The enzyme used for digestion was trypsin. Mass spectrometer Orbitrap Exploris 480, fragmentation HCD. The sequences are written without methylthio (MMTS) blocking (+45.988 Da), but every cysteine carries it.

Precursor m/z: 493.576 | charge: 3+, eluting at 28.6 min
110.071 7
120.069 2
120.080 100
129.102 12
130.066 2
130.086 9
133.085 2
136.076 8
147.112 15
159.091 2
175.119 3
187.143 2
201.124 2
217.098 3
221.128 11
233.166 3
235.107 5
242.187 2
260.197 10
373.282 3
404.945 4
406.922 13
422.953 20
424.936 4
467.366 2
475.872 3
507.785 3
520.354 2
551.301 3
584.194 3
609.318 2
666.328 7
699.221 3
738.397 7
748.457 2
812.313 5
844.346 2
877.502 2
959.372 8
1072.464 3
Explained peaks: [(120.080, "Imm-F"), (147.112, "y1"), (129.102, "y1-H2O"), (260.197, "y2"), (130.086, "y1-NH3"), (959.372, "b8"), (666.328, "y11^2"), (110.071, "Imm-H"), (235.107, "a2"), (507.785, "y8^2"), (551.301, "y9^2"), (373.282, "y3"), (187.143, "y3^2"), (877.502, "y7"), (242.187, "y2-H2O"), (748.457, "y6"), (520.354, "y4")]
Putative IDs: {"FDDSHEDLFILK": "confident"}
PTMs: none; Formula: C68H99N15O22; Calculated mass: 1477.7089 Da; Bonds covered: 9 of 11; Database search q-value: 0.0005; Observed mass: 1477.706 Da